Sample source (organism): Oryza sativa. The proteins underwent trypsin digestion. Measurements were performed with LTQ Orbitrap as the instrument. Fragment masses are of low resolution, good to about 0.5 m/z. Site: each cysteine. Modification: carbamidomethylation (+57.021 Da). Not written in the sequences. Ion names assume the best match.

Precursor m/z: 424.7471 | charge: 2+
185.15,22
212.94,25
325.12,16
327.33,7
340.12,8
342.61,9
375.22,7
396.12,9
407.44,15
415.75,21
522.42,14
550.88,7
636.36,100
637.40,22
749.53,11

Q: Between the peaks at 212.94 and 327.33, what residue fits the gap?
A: The gap amounts to 114.39; the matching residue is asparagine (N) at residue mass 114.04.

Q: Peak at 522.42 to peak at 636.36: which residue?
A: For a gap of 113.94, the match is asparagine (N), with residue mass 114.04.

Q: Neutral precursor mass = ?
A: Mass (neutral) 847.480 Da, computed as (m/z − 1.00728) × 2.

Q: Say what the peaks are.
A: 375.22 (y3); 522.42 (y4); 636.36 (y5); 749.53 (y6); 212.94 (b2); 327.33 (b3); 185.15 (a2); 415.75 (prec-H2O^2); 637.40 (y5 iso1)

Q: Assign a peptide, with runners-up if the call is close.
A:
* VLNFVEK	0.99

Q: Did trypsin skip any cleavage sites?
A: It has none.

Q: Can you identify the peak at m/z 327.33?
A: That's b3 at m/z 327.33, in other words the first 3 residues (VLN), charge 1+.

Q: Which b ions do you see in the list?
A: b2 and b3.